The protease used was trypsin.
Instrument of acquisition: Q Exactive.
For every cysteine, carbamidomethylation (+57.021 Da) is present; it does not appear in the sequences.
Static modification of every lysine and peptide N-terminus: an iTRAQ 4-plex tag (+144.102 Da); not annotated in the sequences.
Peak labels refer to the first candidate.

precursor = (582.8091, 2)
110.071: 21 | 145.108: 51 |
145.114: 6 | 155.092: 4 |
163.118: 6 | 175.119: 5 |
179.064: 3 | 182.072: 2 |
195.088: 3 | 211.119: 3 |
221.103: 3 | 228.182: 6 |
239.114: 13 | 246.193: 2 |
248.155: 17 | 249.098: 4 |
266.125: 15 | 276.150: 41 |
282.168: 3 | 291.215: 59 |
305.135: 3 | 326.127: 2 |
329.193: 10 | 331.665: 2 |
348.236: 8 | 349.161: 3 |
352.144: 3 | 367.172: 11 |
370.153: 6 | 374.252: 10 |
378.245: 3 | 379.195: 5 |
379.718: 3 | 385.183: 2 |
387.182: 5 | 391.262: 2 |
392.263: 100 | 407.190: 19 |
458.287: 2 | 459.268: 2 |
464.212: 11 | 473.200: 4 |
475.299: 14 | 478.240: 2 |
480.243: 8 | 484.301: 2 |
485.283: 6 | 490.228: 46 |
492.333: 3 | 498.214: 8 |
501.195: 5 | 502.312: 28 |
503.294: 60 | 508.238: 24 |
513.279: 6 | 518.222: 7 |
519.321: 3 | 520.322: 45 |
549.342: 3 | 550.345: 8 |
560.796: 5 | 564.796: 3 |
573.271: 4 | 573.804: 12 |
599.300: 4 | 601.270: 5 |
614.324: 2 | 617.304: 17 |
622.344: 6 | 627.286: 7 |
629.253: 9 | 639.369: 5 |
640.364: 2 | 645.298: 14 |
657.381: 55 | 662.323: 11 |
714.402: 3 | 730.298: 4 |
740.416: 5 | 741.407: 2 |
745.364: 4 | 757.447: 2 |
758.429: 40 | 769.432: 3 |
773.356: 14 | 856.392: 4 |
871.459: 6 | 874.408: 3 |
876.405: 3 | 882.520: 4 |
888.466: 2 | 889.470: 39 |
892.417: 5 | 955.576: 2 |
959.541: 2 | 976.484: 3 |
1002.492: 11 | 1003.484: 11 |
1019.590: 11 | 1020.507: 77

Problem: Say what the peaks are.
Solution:
y1: 291.215
y2: 392.263
y3: 520.322
y4: 657.381
y4++: 329.193
y5: 758.429
y5++: 379.718
y6: 889.470
b1: 276.150
b2: 407.190
b3: 508.238
b4: 645.298
b5: 773.356
b5++: 387.182
b6: 874.408
y2-H2O: 374.252
y3-H2O: 502.312
y3-NH3: 503.294
y4-H2O: 639.369
y5-H2O: 740.416
y5-NH3: 741.407
y6-H2O: 871.459
b3-H2O: 490.228
b4-H2O: 627.286
b6-H2O: 856.392
a1: 248.155
a2: 379.195
a3: 480.243
a4: 617.304
a5: 745.364
precursor-H2O++: 573.804
internal TH-CO: 211.119
internal TH-H2O: 221.103
internal TH: 239.114
internal HQ: 266.125
internal THQ-H2O: 349.161
internal MTH-H2O: 352.144
internal THQ: 367.172
internal MTH: 370.153
internal MTHQ: 498.214
imm. H: 110.071
whole tag: 145.108

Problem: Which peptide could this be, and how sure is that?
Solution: {"MMTHQTK": 0.99}

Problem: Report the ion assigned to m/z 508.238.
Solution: m/z 508.238 is assigned as b3, that is, the first 3 residues (MMT), charge 1+.

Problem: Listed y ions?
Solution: y1, y2, y3, y4, y5 and y6.

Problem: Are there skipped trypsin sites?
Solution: No missed cleavages.

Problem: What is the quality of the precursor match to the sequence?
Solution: The calculated m/z equals 582.8090; accordingly, the error equals +0.2 ppm.